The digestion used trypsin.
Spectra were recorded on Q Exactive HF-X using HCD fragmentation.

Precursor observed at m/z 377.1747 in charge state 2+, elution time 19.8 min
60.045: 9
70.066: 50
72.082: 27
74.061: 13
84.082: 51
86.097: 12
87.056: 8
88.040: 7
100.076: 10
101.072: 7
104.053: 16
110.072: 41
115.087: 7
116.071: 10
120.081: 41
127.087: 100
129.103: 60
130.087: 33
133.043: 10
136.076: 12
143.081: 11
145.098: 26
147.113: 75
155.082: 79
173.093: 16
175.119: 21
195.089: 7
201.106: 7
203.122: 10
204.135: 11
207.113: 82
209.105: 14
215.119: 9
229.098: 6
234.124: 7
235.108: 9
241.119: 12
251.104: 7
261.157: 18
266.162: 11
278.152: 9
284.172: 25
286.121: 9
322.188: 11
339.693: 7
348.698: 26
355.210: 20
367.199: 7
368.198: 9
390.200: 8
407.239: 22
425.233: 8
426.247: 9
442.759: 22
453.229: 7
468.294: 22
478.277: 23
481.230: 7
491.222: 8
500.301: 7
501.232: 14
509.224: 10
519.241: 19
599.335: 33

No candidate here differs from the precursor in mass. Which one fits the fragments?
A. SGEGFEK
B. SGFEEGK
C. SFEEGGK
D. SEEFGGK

SFEEGGK, labeled C. Matched fragment ions of the b and y series: 1 for A, 2 for B, 6 for C and 3 for D.

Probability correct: 98%
Labelled peaks: 60.045 is a1, 84.082 is imm K-17, 120.081 is imm F, 129.103 is y1-18, 130.087 is y1-17, 147.113 is y1, 204.135 is y2, 207.113 is a2, 235.108 is b2, 261.157 is y3, 390.200 is y4, 501.232 is y5-18, 519.241 is y5